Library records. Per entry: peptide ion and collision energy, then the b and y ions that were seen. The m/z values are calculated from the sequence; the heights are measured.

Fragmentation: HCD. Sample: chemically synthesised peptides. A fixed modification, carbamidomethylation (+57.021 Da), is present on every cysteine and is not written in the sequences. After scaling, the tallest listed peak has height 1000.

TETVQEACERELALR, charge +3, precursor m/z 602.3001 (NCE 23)
(231.10, 280) b2+;
(332.15, 80) b3+;
(431.21, 30) b4+;
(523.77, 40) y8++;
(559.29, 80) y9++;
(623.81, 150) y10++;
(687.84, 450) y11++;
(737.38, 240) y12++;
(787.90, 1000) y13++;
(852.42, 30) y14++

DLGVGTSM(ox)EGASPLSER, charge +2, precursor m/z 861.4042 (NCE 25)
(175.12, 120) y1+;
(229.12, 180) b2+;
(286.14, 870) b3+;
(304.16, 120) y2+;
(385.21, 310) b4+;
(391.19, 320) y3+;
(442.23, 100) b5+;
(504.28, 40) y4+;
(543.28, 140) b6+;
(546.75, 40) y10++;
(590.27, 70) y11++;
(601.33, 1000) y5+;
(630.31, 50) b7+;
(640.79, 60) y12++;
(669.30, 300) y13++;
(688.36, 640) y6+;
(718.84, 380) y14++;
(747.35, 860) y15++;
(759.40, 150) y7+;
(777.34, 50) b8+;
(803.89, 60) y16++;
(816.42, 540) y8+;
(906.39, 90) b9+;
(945.46, 330) y9+;
(963.41, 30) b10+;
(1034.45, 110) b11+;
(1092.50, 230) y10+;
(1121.48, 150) b12+;
(1179.53, 430) y11+;
(1280.58, 180) y12+;
(1331.61, 50) b14+;
(1337.60, 910) y13+;
(1418.65, 20) b15+;
(1436.67, 20) y14+;
(1493.69, 50) y15+;
(1547.69, 10) b16+

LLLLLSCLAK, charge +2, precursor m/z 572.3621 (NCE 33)
(147.11, 30) y1+;
(218.15, 50) y2+;
(227.18, 1000) b2+;
(331.23, 50) y3+;
(340.26, 380) b3+;
(453.34, 70) b4+;
(459.28, 10) y8++;
(491.26, 90) y4+;
(578.30, 370) y5+;
(691.38, 670) y6+;
(804.46, 580) y7+;
(917.55, 770) y8+;
(1030.63, 80) y9+

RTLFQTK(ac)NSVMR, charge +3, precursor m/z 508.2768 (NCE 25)
(175.12, 90) y1+;
(259.66, 10) b4++;
(306.16, 120) y2+;
(323.69, 70) b5++;
(371.24, 180) b3+;
(374.21, 40) b6++;
(388.71, 100) y6++;
(405.23, 140) y3+;
(439.23, 200) y7++;
(459.26, 50) b7++;
(492.26, 310) y4+;
(503.26, 60) y8++;
(518.31, 350) b4+;
(559.80, 70) b9++;
(606.30, 1000) y5+;
(646.37, 320) b5+;
(747.41, 240) b6+;
(776.41, 250) y6+;
(877.46, 290) y7+;
(917.52, 80) b7+

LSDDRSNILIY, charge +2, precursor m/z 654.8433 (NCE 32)
(182.08, 180) y1+;
(201.12, 50) b2+;
(295.17, 170) y2+;
(394.68, 80) b7++;
(451.22, 130) b8++;
(507.76, 40) b9++;
(587.28, 30) b5+;
(788.35, 290) b7+;
(901.44, 730) b8+;
(993.54, 30) y8+;
(1014.52, 1000) b9+;
(1108.56, 50) y9+;
(1127.61, 150) b10+;
(1195.60, 40) y10+

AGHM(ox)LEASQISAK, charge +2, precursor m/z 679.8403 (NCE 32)
(129.07, 50) b2+;
(147.11, 540) y1+;
(218.15, 320) y2+;
(266.12, 1000) b3+;
(305.18, 660) y3+;
(413.16, 380) b4+;
(418.27, 230) y4+;
(471.21, 70) b9++;
(526.24, 180) b5+;
(546.32, 60) y5+;
(571.27, 50) b11++;
(615.81, 740) y11++;
(633.36, 210) y6+;
(644.32, 180) y12++;
(655.29, 170) b6+;
(704.39, 300) y7+;
(726.32, 180) b7+;
(813.36, 120) b8+;
(833.44, 520) y8+;
(941.41, 170) b9+;
(946.52, 730) y9+;
(1054.50, 100) b10+;
(1093.56, 280) y10+

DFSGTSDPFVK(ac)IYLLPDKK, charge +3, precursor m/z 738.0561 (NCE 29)
(147.11, 110) y1+;
(263.10, 740) b2+;
(275.21, 240) y2+;
(350.13, 170) b3+;
(390.23, 90) y3+;
(438.76, 40) y7++;
(487.29, 1000) y4+;
(580.36, 50) y9++;
(600.37, 380) y5+;
(713.46, 200) y6+;
(751.95, 990) y12++;
(809.47, 170) y13++;
(852.98, 270) y14++;
(876.52, 510) y7+;
(903.51, 260) y15++;
(932.02, 330) y16++;
(975.53, 730) y17++;
(989.60, 370) y8+;
(1053.45, 40) b10+;
(1159.71, 430) y9+;
(1258.78, 160) y10+;
(1502.90, 230) y12+;
(1617.93, 30) y13+

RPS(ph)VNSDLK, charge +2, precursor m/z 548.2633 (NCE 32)
(147.11, 540) y1+;
(254.16, 840) b2+;
(260.20, 1000) y2+;
(375.22, 40) y3+;
(418.67, 10) b7++;
(462.26, 30) y4+;
(520.23, 20) b4+;
(576.30, 40) y5+;
(634.27, 50) b5+;
(675.37, 70) y6+;
(836.33, 490) b7+;
(842.37, 90) y7+;
(949.41, 100) b8+

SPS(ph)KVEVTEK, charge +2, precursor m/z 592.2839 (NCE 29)
(147.11, 460) y1+;
(185.09, 340) b2+;
(276.16, 190) y2+;
(377.20, 390) y3+;
(416.74, 250) y7++;
(476.27, 260) y4+;
(480.19, 60) b4+;
(500.24, 230) y8++;
(548.77, 100) y9++;
(579.25, 140) b5+;
(605.31, 440) y5+;
(704.38, 1000) y6+;
(708.30, 90) b6+;
(807.36, 140) b7+;
(832.48, 610) y7+;
(999.48, 170) y8+;
(1037.46, 70) b9+

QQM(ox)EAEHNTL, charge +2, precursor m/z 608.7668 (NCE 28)
(132.10, 169) y1+;
(233.15, 428) y2+;
(257.12, 545) b2+;
(480.71, 260) y8++;
(484.25, 506) y4+;
(492.70, 260) b8++;
(543.22, 597) b9++;
(613.29, 559) y5+;
(684.33, 935) y6+;
(813.37, 571) y7+;
(960.41, 1000) y8+

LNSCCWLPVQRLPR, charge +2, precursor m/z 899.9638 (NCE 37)
(175.12, 481) y1+;
(228.13, 556) b2+;
(272.17, 778) y2+;
(315.17, 370) b3+;
(385.26, 444) y3+;
(433.27, 259) y7++;
(475.20, 74) b4+;
(489.81, 148) y8++;
(541.36, 37) y4+;
(582.85, 148) y9++;
(635.23, 74) b5+;
(662.87, 222) y10++;
(669.42, 74) y5+;
(742.88, 185) y11++;
(786.40, 296) y12++;
(821.31, 185) b6+;
(843.42, 370) y13++;
(865.54, 1000) y7+;
(978.62, 222) y8+;
(1164.70, 74) y9+;
(1324.73, 74) y10+;
(1414.67, 148) b11+

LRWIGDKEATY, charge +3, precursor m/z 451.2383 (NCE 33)
(182.08, 1000) y1+;
(228.64, 40) b3++;
(270.19, 410) b2+;
(283.13, 130) y2+;
(435.25, 50) b7++;
(456.27, 400) b3+;
(499.77, 280) b8++;
(535.29, 300) b9++;
(569.36, 370) b4+;
(585.82, 70) b10++;
(611.30, 60) y5+;
(626.38, 190) b5+;
(726.33, 40) y6+;
(741.40, 800) b6+;
(783.35, 130) y7+;
(869.50, 140) b7+;
(998.54, 40) b8+

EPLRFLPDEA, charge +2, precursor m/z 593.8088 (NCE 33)
(219.10, 127) y2+;
(227.10, 36) b2+;
(334.12, 109) y3+;
(431.18, 1000) y4+;
(484.76, 18) b8++;
(496.29, 73) b4+;
(544.26, 36) y5+;
(643.36, 127) b5+;
(756.44, 600) b6+;
(847.43, 55) y7+;
(960.51, 55) y8+;
(968.52, 327) b8+;
(1097.56, 55) b9+